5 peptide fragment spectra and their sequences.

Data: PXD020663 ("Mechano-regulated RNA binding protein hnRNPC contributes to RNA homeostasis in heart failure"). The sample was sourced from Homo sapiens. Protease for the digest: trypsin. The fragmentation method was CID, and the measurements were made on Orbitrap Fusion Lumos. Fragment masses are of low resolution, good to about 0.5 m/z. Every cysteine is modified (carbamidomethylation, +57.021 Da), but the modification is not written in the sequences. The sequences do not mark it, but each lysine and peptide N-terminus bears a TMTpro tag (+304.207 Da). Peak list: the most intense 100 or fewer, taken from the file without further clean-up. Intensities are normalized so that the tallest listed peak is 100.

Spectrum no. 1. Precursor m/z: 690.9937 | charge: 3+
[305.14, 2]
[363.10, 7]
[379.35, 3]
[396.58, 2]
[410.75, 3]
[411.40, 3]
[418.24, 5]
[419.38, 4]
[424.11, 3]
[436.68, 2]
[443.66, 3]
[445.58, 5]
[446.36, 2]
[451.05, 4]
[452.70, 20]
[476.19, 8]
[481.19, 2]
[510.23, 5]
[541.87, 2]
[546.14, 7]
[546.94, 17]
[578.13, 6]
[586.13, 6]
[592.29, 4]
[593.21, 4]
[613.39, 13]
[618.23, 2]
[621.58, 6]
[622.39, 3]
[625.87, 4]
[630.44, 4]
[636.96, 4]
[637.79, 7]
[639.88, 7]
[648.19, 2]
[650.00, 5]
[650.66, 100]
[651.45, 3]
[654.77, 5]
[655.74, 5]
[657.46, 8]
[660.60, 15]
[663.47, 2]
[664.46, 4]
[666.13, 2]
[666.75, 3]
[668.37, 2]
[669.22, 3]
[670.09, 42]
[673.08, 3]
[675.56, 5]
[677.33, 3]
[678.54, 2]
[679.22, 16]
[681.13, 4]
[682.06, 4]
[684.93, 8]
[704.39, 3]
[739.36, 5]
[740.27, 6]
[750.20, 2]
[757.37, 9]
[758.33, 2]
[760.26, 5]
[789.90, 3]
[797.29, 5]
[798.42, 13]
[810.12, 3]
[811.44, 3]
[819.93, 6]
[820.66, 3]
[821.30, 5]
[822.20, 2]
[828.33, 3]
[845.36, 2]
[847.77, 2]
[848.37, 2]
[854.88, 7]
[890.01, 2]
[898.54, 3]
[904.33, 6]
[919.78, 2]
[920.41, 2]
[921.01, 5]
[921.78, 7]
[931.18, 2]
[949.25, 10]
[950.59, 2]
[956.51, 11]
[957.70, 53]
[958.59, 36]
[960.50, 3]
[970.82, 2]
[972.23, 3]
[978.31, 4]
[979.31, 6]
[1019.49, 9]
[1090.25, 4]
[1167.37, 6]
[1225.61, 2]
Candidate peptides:
#1 LCNECADGSFHLSTR, 0.99
Precursor neutral mass: 2069.959 Da
Ion assignments:
- 363.10: y3
- 418.24: b1
- 452.70: y8++
- 476.19: y4
- 613.39: y5
- 684.93: prec-H2O+++
- 760.26: y6
- 798.42: b11++
- 821.30: b4
- 822.20: b4 13C
- 904.33: y8
- 949.25: b14++
- 1019.49: y9
- 1167.37: b7

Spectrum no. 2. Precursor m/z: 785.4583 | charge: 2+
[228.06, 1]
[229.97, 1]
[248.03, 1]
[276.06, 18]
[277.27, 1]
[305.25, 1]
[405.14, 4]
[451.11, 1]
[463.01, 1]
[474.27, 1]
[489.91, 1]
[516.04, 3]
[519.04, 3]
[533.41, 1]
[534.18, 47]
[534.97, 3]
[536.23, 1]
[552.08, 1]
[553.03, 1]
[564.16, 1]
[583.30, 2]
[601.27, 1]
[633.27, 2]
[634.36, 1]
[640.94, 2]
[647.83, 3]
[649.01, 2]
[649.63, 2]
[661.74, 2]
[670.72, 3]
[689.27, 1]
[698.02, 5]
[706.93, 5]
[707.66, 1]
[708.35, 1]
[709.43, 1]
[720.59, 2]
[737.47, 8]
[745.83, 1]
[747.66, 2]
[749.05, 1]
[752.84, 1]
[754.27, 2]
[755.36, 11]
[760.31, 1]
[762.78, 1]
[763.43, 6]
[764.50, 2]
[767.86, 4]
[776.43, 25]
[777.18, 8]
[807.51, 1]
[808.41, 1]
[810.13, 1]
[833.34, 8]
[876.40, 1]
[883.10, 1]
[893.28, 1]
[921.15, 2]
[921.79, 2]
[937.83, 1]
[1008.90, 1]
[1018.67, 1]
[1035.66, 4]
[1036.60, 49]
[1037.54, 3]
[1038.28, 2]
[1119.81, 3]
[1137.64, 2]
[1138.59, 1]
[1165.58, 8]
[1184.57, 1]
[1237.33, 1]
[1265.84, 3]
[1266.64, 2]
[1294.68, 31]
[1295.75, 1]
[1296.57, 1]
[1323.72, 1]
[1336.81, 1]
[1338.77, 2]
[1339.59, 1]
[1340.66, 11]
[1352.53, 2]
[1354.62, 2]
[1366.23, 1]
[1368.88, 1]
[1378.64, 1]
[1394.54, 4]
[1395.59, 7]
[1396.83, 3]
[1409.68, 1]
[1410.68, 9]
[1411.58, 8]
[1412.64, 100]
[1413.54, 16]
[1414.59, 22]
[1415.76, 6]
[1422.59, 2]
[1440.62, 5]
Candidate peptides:
#1 KALDEETR, 0.99
Precursor neutral mass: 1568.902 Da
Ion assignments:
- 276.06: y2
- 405.14: y3
- 516.04: y4-H2O
- 534.18: y4
- 647.83: b6++
- 737.47: b1
- 776.43: prec-H2O++
- 833.34: y7
- 1036.60: b4
- 1037.54: b4 13C
- 1165.58: b5
- 1294.68: b6
- 1295.75: b6 13C
- 1395.59: b7

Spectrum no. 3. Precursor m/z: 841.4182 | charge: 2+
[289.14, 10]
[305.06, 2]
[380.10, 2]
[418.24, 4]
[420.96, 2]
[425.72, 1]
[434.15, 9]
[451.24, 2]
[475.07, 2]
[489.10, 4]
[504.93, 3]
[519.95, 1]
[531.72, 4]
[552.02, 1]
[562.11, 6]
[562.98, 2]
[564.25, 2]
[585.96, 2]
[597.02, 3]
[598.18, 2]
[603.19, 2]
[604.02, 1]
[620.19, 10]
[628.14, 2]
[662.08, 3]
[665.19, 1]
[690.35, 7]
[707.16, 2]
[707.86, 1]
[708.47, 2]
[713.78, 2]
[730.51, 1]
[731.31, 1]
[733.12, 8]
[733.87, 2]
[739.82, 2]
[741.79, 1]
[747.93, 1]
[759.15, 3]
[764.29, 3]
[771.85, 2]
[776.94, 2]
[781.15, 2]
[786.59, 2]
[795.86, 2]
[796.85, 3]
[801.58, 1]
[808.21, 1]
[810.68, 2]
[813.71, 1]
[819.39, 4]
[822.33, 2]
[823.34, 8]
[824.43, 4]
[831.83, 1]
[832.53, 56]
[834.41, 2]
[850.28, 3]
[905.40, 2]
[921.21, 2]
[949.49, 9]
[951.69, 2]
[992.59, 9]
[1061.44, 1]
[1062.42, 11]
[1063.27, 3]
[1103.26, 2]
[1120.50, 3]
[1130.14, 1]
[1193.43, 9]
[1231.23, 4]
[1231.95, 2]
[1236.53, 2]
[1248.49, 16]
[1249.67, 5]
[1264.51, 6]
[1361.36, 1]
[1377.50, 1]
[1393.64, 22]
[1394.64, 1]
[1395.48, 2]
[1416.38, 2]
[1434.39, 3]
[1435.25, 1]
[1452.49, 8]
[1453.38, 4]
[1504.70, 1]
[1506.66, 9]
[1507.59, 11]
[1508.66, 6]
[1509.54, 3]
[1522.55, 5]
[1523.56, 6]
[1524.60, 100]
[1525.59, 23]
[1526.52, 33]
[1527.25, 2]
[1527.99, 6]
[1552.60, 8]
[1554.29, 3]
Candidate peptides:
#1 EQQCVIMAENR, 0.99
Precursor neutral mass: 1680.822 Da
Ion assignments:
- 289.14: y2
- 418.24: y3
- 434.15: b1
- 489.10: y4
- 562.11: b2
- 562.98: b2 13C
- 603.19: y5-NH3
- 620.19: y5
- 690.35: b3
- 850.28: b4
- 949.49: b5
- 992.59: y8
- 1062.42: b6
- 1063.27: b6 13C
- 1120.50: y9
- 1193.43: b7
- 1248.49: y10
- 1249.67: y10 13C
- 1264.51: b8
- 1393.64: b9
- 1394.64: b9 13C
- 1507.59: b10
- 1508.66: b10 13C

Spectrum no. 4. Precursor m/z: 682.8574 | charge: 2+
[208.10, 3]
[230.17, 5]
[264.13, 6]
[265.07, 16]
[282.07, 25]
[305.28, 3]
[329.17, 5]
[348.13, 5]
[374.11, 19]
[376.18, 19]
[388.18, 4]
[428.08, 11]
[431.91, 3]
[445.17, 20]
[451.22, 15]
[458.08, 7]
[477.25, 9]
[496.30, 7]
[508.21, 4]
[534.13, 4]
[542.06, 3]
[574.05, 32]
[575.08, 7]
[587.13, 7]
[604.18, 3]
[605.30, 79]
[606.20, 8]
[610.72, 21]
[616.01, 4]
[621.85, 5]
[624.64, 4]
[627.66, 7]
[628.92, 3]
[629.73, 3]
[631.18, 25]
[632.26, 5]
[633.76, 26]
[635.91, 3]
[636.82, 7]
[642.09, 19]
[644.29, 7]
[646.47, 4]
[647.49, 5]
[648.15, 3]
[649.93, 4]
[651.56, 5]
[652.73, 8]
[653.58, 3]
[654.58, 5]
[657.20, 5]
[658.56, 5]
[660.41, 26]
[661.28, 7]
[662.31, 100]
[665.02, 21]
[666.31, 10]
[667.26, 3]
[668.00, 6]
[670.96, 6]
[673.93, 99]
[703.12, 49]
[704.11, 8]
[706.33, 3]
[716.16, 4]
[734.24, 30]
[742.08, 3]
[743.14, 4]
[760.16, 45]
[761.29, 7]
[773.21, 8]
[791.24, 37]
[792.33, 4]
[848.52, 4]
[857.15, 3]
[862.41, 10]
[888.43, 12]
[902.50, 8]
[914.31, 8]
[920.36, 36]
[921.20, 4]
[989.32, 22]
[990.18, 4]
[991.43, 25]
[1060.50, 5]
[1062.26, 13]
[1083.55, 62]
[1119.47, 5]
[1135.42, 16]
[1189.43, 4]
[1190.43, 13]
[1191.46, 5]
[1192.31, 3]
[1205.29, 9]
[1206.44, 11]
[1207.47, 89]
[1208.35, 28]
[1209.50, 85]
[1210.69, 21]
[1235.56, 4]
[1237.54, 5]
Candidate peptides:
#1 ATGAEQEAQR, 0.99
Precursor neutral mass: 1363.700 Da
Ion assignments:
- 348.13: a1
- 374.11: y3
- 376.18: b1
- 477.25: b2
- 534.13: b3
- 605.30: b4
- 606.20: b4 13C
- 631.18: y5
- 632.26: y5 13C
- 673.93: prec-H2O++
- 706.33: a5
- 734.24: b5
- 760.16: y6
- 761.29: y6 13C
- 862.41: b6
- 888.43: y8
- 989.32: y9
- 990.18: y9 13C
- 991.43: b7
- 1190.43: b9
- 1191.46: b9 13C

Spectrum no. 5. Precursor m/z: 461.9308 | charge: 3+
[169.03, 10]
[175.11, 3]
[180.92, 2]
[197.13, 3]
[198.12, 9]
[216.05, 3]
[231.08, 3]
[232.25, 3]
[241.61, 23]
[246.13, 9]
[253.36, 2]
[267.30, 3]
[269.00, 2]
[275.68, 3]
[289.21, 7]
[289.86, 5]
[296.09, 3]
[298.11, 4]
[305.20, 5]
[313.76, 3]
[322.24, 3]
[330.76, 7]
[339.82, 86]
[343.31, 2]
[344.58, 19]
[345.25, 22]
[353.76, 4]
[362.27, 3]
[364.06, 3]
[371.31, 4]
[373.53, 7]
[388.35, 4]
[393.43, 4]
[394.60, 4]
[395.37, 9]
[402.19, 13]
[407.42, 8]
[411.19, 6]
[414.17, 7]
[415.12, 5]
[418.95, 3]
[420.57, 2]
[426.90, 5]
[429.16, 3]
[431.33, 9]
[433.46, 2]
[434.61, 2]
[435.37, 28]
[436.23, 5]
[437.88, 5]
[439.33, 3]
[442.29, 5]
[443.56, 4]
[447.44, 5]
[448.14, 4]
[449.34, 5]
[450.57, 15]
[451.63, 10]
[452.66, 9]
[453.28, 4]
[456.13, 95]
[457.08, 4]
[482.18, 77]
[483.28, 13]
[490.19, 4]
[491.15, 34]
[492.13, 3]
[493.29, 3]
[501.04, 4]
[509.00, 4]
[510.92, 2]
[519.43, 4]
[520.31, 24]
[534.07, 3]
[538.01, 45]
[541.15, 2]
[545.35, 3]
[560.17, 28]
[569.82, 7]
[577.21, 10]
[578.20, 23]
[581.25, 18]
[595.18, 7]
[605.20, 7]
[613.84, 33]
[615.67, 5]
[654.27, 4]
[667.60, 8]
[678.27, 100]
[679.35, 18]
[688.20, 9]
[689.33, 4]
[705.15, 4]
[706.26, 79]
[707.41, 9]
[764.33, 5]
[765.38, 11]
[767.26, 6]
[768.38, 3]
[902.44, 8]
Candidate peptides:
#1 WSQPVHVAR, 0.99
Precursor neutral mass: 1382.771 Da
Ion assignments:
- 175.11: y1
- 241.61: y4++
- 246.13: y2
- 339.82: y6++
- 345.25: y3
- 402.19: b4++
- 456.13: prec-H2O+++
- 482.18: y4
- 483.28: y4 13C
- 491.15: b1
- 492.13: b1 13C
- 520.31: b6++
- 560.17: b2-H2O
- 578.20: b2
- 581.25: y5
- 678.27: y6 or a3
- 688.20: b3-H2O
- 706.26: b3
- 707.41: b3 13C
- 902.44: b5